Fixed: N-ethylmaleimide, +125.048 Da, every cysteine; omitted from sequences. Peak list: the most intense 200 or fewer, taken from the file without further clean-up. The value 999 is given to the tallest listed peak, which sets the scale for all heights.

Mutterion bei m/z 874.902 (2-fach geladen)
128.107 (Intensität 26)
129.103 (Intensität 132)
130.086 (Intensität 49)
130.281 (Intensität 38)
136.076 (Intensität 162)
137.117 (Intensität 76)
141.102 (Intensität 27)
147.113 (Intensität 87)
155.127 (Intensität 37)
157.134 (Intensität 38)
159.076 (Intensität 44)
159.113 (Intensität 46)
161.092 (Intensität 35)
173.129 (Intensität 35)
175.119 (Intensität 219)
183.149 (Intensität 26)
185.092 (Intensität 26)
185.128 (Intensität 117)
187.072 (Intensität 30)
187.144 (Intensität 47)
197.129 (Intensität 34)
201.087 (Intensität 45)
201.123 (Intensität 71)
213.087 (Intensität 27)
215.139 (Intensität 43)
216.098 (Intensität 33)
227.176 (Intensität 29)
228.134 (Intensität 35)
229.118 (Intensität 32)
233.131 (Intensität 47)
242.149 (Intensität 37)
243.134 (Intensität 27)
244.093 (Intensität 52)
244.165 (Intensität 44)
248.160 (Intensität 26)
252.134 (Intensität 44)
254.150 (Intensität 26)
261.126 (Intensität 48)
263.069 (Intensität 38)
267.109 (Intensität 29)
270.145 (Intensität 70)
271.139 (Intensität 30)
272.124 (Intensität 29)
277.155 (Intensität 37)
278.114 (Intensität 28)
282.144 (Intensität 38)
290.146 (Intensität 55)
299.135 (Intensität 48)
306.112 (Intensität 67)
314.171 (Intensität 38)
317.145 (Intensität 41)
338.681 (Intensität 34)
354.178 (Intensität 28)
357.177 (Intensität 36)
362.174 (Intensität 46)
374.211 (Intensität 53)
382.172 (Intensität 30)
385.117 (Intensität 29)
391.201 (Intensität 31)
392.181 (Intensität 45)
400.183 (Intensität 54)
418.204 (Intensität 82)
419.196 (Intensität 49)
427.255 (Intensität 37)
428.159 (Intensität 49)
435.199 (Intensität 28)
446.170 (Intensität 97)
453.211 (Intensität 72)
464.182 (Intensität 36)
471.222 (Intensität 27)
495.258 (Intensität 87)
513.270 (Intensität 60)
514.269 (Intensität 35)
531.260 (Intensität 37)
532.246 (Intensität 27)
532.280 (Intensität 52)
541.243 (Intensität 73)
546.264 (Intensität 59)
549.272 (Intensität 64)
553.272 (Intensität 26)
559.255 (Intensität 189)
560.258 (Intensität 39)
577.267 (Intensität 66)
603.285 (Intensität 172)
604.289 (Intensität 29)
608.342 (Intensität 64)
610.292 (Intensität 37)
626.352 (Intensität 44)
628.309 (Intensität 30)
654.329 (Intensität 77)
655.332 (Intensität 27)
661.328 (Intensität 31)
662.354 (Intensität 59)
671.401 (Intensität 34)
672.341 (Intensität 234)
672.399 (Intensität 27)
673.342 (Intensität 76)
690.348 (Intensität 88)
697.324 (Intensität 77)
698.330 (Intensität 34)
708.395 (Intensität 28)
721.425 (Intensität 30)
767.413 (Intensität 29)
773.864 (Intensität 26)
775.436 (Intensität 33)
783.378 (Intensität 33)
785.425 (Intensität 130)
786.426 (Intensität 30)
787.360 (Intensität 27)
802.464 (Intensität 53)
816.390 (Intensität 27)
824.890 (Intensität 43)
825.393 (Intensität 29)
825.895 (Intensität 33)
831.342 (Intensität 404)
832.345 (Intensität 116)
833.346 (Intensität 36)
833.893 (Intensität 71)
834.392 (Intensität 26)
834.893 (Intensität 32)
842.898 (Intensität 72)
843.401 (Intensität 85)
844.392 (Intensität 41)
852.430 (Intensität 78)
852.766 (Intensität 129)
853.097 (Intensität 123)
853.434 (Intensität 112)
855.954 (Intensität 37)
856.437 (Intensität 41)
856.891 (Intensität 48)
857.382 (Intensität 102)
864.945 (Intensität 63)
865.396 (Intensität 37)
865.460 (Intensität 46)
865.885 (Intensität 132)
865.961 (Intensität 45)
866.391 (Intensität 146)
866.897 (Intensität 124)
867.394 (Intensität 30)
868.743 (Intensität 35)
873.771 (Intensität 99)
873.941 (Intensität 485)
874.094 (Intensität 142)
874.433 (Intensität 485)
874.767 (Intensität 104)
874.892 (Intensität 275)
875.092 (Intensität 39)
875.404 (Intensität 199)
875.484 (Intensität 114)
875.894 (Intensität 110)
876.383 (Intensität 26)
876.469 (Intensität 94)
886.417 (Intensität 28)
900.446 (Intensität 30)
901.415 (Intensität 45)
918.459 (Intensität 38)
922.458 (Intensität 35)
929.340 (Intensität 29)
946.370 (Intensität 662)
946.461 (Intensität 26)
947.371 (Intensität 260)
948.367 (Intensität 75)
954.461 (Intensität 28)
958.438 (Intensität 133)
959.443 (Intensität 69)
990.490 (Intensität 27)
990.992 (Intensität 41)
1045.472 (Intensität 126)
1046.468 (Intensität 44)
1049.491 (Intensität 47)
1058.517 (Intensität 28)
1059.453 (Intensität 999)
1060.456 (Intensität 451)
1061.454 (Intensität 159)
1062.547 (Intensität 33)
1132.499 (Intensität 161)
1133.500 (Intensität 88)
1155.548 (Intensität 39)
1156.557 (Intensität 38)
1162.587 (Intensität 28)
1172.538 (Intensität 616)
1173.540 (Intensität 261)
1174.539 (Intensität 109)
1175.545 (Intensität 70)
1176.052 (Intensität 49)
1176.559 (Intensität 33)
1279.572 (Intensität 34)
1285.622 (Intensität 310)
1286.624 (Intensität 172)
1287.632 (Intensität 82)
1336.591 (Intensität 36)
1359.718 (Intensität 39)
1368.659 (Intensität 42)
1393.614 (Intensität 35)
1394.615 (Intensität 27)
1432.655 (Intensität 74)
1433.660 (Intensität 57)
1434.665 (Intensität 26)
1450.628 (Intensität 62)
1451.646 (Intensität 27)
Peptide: GTGTM[Oxidation]LLLDCGQQDR
Probability correct: 99%
Theoretical neutral mass: 1747.7869 Da | Intensity explained: 48% | Bonds covered: 13 of 14 | Measured neutral mass: 1747.789 Da
Fragment matches: 159.076 [b2] | 175.119 [y1] | 201.123 [int(LD-CO)] | 216.098 [b3] | 227.176 [int(LL)] | 229.118 [int(LD)] | 233.131 [int(M[Oxidation]L-CO)] | 244.093 [int(QD)] | 261.126 [int(M[Oxidation]L)] | 290.146 [y2] | 299.135 [b4-H2O] | 306.112 [int(GTM[Oxidation])] | 317.145 [b4] | 362.174 [int(TM[Oxidation]L)] | 374.211 [int(M[Oxidation]LL)] | 400.183 [b5-CH4SO] | 418.204 [y3] | 419.196 [int(GTM[Oxidation]L)] | 446.170 [b5-H2O] | 464.182 [b5] | 513.270 [b6-CH4SO] | 514.269 [b6-CH4SO M+1] | 546.264 [y4] | 549.272 [a6] | 559.255 [b6-H2O] | 560.258 [b6-H2O M+1] | 577.267 [b6] | 603.285 [y5] | 604.289 [y5 M+1] | 626.352 [b7-CH4SO] | 662.354 [a7] | 672.341 [b7-H2O] | 673.342 [b7-H2O M+1] | 690.348 [b7] | 785.425 [b8-H2O] | 786.426 [b8-H2O M+1] | 787.360 [y13-NH3^2+] | 831.342 [y6] | 832.345 [y6 M+1] | 833.346 [y6 M+2] | 842.898 [p-CH4SO^2+] | 843.401 [p-CH4SO^2+ M+1] | 900.446 [b9-H2O] | 918.459 [b9] | 929.340 [y7-NH3] | 946.370 [y7] | 947.371 [y7 M+1] | 948.367 [y7 M+2] | 1059.453 [y8] | 1060.456 [y8 M+1] | 1061.454 [y8 M+2] | 1172.538 [y9] | 1173.540 [y9 M+1] | 1174.539 [y9 M+2] | 1175.545 [y9 M+3] | 1285.622 [y10] | 1286.624 [y10 M+1] | 1287.632 [y10 M+2] | 1368.659 [y11-CH4SO] | 1432.655 [y11] | 1433.660 [y11 M+1] | 1434.665 [y11 M+2]

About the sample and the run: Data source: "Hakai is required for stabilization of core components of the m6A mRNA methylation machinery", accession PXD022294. Organism(s): Drosophila melanogaster. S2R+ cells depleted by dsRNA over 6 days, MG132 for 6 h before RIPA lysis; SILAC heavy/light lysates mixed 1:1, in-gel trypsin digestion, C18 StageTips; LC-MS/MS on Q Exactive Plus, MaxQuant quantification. The sample: strain: S2R+; material: cells; silac mix: Hakai knockdown (heavy) vs lacZ control knockdown (light), forward. Proteolysis was carried out with trypsin. Instrument: Q Exactive Plus (fragmentation by HCD).